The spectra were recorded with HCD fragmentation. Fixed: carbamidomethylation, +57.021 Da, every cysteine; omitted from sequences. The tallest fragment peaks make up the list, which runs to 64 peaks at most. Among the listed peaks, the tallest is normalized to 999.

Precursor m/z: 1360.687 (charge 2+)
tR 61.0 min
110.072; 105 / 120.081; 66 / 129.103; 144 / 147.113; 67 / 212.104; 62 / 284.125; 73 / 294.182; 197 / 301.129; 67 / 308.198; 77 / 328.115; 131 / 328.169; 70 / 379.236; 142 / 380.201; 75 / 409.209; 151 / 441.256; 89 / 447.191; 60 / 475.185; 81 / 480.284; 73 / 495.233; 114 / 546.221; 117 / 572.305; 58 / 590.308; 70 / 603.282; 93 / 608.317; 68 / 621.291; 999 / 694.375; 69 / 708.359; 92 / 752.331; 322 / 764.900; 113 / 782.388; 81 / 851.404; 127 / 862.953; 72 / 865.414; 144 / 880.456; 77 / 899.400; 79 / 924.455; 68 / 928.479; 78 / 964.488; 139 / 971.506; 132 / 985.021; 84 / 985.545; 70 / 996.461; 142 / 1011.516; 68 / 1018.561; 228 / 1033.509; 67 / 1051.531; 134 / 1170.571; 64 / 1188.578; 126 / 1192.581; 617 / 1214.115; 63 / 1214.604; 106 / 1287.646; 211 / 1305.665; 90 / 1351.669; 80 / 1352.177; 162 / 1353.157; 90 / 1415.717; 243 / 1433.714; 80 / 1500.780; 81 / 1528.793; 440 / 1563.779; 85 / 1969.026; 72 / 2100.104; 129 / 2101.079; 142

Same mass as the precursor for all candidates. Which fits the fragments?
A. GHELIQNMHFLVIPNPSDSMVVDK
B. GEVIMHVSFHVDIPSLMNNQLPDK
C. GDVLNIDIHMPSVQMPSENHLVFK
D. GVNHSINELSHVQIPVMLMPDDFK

The answer is D.

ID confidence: almost certain, 99%
Annotated peaks:
m/z 147.113: y1 +K
m/z 294.182: y2 +F
m/z 409.209: y3 +D
m/z 621.291: y5 +PD
m/z 752.331: y6 +M
m/z 865.414: y7 +L
m/z 996.461: y8 +M
m/z 1192.581: y10 +PV
m/z 1305.665: y11 +I
m/z 1433.714: y12 +Q
m/z 495.233: b5
m/z 608.317: b6 +I
m/z 851.404: b8 +NE
m/z 964.488: b9 +L
m/z 1051.531: b10 +S
m/z 1188.578: b11 +H
m/z 1287.646: b12 +V
m/z 1415.717: b13 +Q
m/z 708.359: b13++
m/z 1528.793: b14 +I
m/z 764.900: b14++
m/z 862.953: b16++ +PV
m/z 928.479: b17++ +M
m/z 1969.026: b18 +L
m/z 985.021: b18++
m/z 2100.104: b19 +M
m/z 603.282: y5-H2O
m/z 590.308: b6-H2O
m/z 1033.509: b10-H2O
m/z 1170.571: b11-H2O
m/z 129.103: a2
m/z 1351.669: prec-H2O++
m/z 1352.177: prec-NH3++
m/z 328.115: internal PDD
m/z 328.169: internal PVM
m/z 441.256: internal IPVM
m/z 475.185: internal PDDF
m/z 110.072: immonium H
m/z 120.081: immonium F